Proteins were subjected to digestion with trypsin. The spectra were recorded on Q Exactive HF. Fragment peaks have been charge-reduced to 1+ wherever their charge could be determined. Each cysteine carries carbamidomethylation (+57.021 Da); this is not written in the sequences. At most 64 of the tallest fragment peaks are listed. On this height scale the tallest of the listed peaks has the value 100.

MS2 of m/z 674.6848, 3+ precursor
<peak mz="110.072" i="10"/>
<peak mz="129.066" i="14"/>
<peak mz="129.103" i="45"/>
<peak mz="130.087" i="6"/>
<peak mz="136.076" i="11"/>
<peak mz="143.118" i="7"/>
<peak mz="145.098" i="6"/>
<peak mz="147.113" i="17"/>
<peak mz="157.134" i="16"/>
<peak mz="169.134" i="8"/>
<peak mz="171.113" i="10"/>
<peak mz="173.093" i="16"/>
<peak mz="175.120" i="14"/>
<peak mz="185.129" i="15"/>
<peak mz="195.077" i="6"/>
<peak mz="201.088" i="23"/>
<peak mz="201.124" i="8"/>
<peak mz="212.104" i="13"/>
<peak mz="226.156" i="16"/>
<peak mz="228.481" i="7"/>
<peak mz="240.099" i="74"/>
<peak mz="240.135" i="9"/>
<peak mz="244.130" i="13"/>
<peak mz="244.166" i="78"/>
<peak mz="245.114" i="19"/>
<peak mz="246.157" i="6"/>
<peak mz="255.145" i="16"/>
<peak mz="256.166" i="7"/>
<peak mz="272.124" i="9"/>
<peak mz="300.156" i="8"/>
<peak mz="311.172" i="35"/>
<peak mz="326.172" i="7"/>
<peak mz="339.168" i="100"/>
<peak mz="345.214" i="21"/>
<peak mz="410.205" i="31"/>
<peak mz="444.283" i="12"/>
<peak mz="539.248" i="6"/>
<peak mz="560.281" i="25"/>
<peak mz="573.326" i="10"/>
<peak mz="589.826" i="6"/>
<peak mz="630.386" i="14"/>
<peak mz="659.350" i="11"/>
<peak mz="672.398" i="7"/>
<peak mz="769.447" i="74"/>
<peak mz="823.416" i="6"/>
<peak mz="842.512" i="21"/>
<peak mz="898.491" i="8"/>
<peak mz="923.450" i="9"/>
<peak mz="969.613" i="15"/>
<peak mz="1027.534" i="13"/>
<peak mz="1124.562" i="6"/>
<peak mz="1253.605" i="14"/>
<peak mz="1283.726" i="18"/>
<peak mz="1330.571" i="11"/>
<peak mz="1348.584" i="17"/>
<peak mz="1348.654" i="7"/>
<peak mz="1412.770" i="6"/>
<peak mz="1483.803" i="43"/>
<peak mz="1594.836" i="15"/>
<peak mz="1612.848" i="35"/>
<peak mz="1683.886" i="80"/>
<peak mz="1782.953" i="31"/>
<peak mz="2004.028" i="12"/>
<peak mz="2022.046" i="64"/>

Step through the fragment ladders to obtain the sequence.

A precursor at m/z 674.6848 with charge 3+ means a neutral mass of 2021.033 Da.

y-ion series, C-terminus onward, starting at 19.018 (water plus a proton):
y1 147.113: +128.095 = K
y2 244.166: +97.053 = P
y3 345.214: +101.048 = T
y4 444.283: +99.069 = V
y5 573.326: +129.043 = E
y6 672.398: +99.072 = V
y7 769.447: +97.049 = P
y8 898.491: +129.044 = E
y9 1027.534: +129.043 = E
y11 1283.726: +256.192 = maybe K + K
y12 1412.770: +129.044 = E
y13 1483.803: +71.033 = A
y14 1612.848: +129.045 = E
y15 1683.886: +71.038 = A
y16 1782.953: +99.067 = V
From the last y ion to the whole peptide (MH+): 239.09 = an unread stretch

From the N-terminus, the b series, with one proton (1.007) as its origin:
b 240.099: +239.092 = an unread stretch
b 339.168: +99.069 = V
b 410.205: +71.037 = A
b 539.248: +129.043 = E
b 1124.562: +585.314 = an unread stretch
b 1253.605: +129.043 = E

That gives [239.092]VAEAE[256.192]EEPVEVTPK; these steps do not settle the rest.

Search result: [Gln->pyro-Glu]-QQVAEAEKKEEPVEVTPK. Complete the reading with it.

[Gln->pyro-Glu]-QQ weighs 239.091, for the gap of 239.092.
KK weighs 256.190, for the gap of 256.192.
Whole peptide: calculated 2021.032 Da, measured 2021.033.

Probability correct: 99%
Annotated peaks: y1-H2O = 129.103 | y1-NH3 = 130.087 | internal VA-CO = 143.118 | y1 = 147.113 | internal VA = 171.113 | internal AE-CO = 173.093 | internal AE = 201.088 | internal VT = 201.124 | a2 = 212.104 | y2-H2O = 226.156 | b2 = 240.099 | y2 = 244.166 | internal AEA = 272.124 | internal VAE = 300.156 | a3 = 311.172 | internal EPV = 326.172 | b3 = 339.168 | y3 = 345.214 | b4 = 410.205 | y4 = 444.283 | b5 = 539.248 | y5 = 573.326 | y6 = 672.398 | y7 = 769.447 | y8 = 898.491 | y9 = 1027.534 | b10 = 1124.562 | b11 = 1253.605 | y11 = 1283.726 | y12 = 1412.770 | y13 = 1483.803 | y14-H2O = 1594.836 | y14 = 1612.848 | y15 = 1683.886 | y16 = 1782.953 | prec = 2022.046